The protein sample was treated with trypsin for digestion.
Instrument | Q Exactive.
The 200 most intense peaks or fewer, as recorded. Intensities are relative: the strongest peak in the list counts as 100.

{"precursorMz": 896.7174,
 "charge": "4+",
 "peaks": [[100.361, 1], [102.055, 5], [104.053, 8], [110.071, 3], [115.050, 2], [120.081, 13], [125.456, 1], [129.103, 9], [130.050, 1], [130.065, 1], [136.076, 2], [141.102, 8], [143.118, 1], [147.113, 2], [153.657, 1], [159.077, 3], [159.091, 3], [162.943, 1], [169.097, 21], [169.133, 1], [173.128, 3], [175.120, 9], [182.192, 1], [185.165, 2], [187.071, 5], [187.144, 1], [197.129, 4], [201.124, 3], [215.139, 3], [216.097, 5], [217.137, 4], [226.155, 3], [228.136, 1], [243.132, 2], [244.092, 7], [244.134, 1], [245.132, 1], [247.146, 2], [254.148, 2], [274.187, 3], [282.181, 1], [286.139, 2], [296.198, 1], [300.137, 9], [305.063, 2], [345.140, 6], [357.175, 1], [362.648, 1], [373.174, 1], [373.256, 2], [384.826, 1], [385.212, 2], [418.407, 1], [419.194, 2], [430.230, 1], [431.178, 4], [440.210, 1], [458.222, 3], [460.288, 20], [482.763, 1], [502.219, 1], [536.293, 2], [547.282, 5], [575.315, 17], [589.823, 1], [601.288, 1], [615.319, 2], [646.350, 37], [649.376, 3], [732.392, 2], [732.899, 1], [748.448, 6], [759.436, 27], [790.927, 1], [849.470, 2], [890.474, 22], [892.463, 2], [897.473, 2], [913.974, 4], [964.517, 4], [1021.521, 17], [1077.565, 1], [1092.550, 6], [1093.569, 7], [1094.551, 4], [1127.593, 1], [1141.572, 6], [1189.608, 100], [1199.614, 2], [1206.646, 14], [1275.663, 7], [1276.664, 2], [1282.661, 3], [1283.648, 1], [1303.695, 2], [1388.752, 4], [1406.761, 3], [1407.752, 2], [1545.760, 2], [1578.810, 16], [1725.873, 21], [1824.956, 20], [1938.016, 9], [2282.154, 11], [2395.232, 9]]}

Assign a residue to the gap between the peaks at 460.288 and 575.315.
The spacing of 115.027 matches aspartate (D), whose residue mass is 115.027.

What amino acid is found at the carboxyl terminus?
Arginine (R).

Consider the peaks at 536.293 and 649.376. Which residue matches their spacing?
The gap comes to 113.083. The residue that fits is leucine or isoleucine (L/I), residue mass 113.084.

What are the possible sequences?
1) IREHLVTDEISIGDFVLTGGELPAMMIADSVVR [99%]

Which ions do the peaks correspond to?
immonium E = 102.055 | immonium M = 104.053 | immonium H = 110.071 | int(GG) = 115.050 | immonium F = 120.081 | int(PA-CO) = 141.102 | int(TG) = 159.077 | int(PA) = 169.097 | int(VT-CO) = 173.128 | y1 = 175.120 | int(GE) = 187.071 | int(LT-CO) = 187.144 | int(LT-H2O) = 197.129 | int(VT) = 201.124 | int(LT) = 215.139 | int(TGG) = 216.097 | int(MI-CO) = 217.137 | int(EI) = 243.132 | int(GGE) = 244.092 | int(MI) = 245.132 | int(FV) = 247.146 | y2 = 274.187 | int(LPA) = 282.181 | int(IGD) = 286.139 | int(PAM) = 300.137 | int(TGGE) = 345.140 | int(GGEL) = 357.175 | int(SIGD) = 373.174 | y3 = 373.256 | int(GDFV) = 419.194 | int(PAMM) = 431.178 | y4 = 460.288 | b8^2+ = 482.763 | b4 = 536.293 | b9^2+ = 547.282 | y5 = 575.315 | y6 = 646.350 | b5 = 649.376 | b13^2+ = 732.392 | b13^2+ 13C = 732.899 | b6 = 748.448 | y7 = 759.436 | y8 = 890.474 | precursor-NH3^4+ = 892.463 | b8 = 964.517 | y9 = 1021.521 | y10 = 1092.550 | b9 = 1093.569 | b21^2+ = 1141.572 | y11 = 1189.608 | b10 = 1206.646 | b11-H2O = 1275.663 | b11-H2O 13C = 1276.664 | b12-H2O = 1388.752 | b12 = 1406.761 | y15 = 1545.760 | b14 = 1578.810 | b15 = 1725.873 | b16 = 1824.956 | b17 = 1938.016 | b21 = 2282.154 | b22 = 2395.232

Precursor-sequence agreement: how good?
Against the calculated m/z of 896.7179, the error is -0.6 ppm.

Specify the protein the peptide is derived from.
tRNA (guanine-N(1)-)-methyltransferase (trmD, O31741), residues 122 to 154.

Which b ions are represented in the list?
b4, b5, b6, b8, b9, b10, b12, b13, b14, b15, b16, b17, b21 and b22.

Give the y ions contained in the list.
y1, y2, y3, y4, y5, y6, y7, y8, y9, y10, y11 and y15.